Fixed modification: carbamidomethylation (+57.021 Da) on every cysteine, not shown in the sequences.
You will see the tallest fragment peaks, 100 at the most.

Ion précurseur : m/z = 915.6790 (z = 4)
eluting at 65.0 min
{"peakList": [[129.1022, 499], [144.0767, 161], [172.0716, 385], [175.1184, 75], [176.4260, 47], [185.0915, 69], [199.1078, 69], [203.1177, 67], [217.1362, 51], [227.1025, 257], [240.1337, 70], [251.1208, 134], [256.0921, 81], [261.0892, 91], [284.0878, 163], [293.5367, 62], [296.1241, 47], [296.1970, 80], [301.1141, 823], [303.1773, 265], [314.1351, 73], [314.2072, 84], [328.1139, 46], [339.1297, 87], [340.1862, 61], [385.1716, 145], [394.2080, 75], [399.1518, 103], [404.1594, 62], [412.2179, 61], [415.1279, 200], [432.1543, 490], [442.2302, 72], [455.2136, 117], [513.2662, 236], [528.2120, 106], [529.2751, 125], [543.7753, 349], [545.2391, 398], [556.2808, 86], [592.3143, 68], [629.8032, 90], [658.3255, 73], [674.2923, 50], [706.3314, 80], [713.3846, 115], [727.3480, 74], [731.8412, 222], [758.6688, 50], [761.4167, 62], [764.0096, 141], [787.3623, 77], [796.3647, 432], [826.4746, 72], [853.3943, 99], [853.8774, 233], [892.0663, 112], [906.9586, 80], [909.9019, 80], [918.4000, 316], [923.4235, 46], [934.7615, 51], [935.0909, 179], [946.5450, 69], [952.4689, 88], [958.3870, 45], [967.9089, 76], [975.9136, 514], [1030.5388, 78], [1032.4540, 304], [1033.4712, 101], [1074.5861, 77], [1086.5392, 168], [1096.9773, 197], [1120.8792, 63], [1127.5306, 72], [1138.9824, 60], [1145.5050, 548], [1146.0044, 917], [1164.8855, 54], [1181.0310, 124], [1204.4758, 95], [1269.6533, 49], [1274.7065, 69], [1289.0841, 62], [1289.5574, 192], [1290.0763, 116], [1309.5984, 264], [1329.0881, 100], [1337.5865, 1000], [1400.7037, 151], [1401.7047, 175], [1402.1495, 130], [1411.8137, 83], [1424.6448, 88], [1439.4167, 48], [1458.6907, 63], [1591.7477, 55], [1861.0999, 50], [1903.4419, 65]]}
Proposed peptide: (carb)-QEMLLSLKPSEAPELDEDEGFGDWSQRPEQR
Certainty: confident, 99%
Molecular formula: C156H239N43O57S
Precursor error: +0.6 ppm
Protein: Lymphocyte-specific protein 1 (LSP1, P33241)
Protein positions: 61-91
Taxon: Homo sapiens
Residues whose order the peaks leave open: S6-L7, P9-E11, G20-F21, G22-D23, W24-R27, P28-E29
What each peak is: 144.0767 -> a1+ | 172.0716 -> b1+ | 175.1184 -> y1+ | 185.0915 -> int PS | 199.1078 -> int PE-CO | 227.1025 -> int PE | 261.0892 -> int EM | 284.0878 -> b2-NH3+ | 296.1241 -> int PSE-H2O | 296.1970 -> int LLS-H2O | 301.1141 -> b2+ | 303.1773 -> y2+ | 314.1351 -> int PSE | 314.2072 -> int LLS | 340.1862 -> int PEL | 385.1716 -> int PSEA | 404.1594 -> a3+ | 415.1279 -> b3-NH3+ | 432.1543 -> b3+ | 442.2302 -> int KPSE | 455.2136 -> int PELD | 528.2120 -> b4-NH3+ | 529.2751 -> y4+ | 543.7753 -> y8++ | 545.2391 -> b4+ | 629.8032 -> y10++ | 658.3255 -> b5+ | 727.3480 -> b6-H2O+ | 731.8412 -> y12++ | 764.0096 -> y19+++ | 787.3623 -> y13-H2O++ | 796.3647 -> y13++ | 853.8774 -> y14++ | 892.0663 -> y23+++ | 918.4000 -> y15++ | 934.7615 -> y24+++ | 975.9136 -> y16++ | 1032.4540 -> y17++ | 1086.5392 -> y8+ | 1096.9773 -> y18++ | 1145.5050 -> y19++ | 1146.0044 -> y19++ iso1 | 1181.0310 -> y20++ | 1329.0881 -> y23-NH3++ | 1337.5865 -> y23++

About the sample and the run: Sample species: Homo sapiens. Digestion was done with trypsin. Tandem mass spectra were obtained by HCD.